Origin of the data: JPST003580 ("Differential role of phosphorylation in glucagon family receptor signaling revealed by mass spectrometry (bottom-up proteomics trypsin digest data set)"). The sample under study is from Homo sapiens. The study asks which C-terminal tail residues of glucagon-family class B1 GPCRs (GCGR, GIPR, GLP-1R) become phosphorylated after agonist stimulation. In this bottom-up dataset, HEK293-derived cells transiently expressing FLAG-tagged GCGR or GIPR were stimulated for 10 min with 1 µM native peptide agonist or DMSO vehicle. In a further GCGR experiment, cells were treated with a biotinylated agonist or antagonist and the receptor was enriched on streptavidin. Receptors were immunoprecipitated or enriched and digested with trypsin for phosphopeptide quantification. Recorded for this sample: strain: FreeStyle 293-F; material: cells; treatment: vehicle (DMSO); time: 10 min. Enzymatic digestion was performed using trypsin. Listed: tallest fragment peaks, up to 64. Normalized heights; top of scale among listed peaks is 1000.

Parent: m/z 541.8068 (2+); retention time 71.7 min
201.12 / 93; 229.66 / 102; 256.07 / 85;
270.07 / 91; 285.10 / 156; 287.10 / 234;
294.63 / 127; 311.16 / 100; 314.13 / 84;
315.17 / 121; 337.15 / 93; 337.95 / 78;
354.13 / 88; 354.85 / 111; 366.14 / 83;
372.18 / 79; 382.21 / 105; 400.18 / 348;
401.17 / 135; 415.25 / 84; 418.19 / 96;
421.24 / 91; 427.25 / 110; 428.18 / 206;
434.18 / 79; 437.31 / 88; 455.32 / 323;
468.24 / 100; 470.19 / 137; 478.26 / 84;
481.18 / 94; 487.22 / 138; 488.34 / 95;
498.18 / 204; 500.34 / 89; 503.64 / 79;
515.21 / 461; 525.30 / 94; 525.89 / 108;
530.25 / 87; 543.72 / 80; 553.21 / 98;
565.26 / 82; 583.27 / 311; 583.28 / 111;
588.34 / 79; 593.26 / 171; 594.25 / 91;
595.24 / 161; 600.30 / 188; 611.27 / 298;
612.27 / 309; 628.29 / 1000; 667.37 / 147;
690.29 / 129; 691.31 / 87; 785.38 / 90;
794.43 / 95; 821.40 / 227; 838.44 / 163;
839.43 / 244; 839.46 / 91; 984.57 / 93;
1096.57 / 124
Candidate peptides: {"DLDGNIPLLL": 0.70}
Peak identities:
- 201.12: a2
- 382.21: int. GNIP
- 401.17: b4
- 455.32: y4
- 487.22: a5
- 498.18: b5-NH3
- 515.21: b5
- 600.30: a6
- 611.27: b6-NH3
- 628.29: b6
- 821.40: b8-NH3
- 838.44: b8